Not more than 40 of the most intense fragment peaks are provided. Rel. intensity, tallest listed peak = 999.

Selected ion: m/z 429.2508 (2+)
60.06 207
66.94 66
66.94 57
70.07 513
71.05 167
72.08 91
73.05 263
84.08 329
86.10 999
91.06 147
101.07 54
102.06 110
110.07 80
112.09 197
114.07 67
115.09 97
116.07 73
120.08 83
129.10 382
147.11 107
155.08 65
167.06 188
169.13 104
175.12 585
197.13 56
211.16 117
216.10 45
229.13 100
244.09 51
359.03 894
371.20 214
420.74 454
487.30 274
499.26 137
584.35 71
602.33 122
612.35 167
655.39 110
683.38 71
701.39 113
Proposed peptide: RVDGALAR
Estimated probability: 0.99
Competing matches: none close
Precursor mass error: -1.0 ppm | Explained intensity: 47% | Bonds covered: 6 of 7 | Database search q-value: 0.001 | Measured neutral mass: 856.487 Da | Order taken from the database: G4-A5
Fragment matches:
L/I immonium 86.10
y1 175.12
precursor-NH3 2+ 420.74
y5 487.30
b3 371.20
R-NH3 immonium 112.09
b6 612.35
b5 499.26
y6 602.33
y7 701.39
a7 655.39
y2-NH3 229.13
V immonium 72.08
a6 584.35
b7 683.38
int. DGA 244.09

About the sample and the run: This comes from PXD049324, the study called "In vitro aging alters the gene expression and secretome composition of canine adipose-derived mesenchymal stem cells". The biological material was derived from Canis lupus familiaris. The study asks how in vitro aging (serial passaging) of canine adipose-derived mesenchymal stem cells changes their gene expression and secretome. Conditioned serum-free medium was collected from cells of six donors at passages 3 and 6 and analysed by LC-MS/MS proteomics. Experimental condition: strain: adipose-derived mesenchymal stem cells; material: secretome (conditioned culture medium); health: healthy donor; medium: serum-free DMEM low glucose, 48 h; extract: TCA/deoxycholate protein precipitation, trypsin digest. Enzyme used for proteolysis: trypsin. Acquisition instrument: Q Exactive Plus.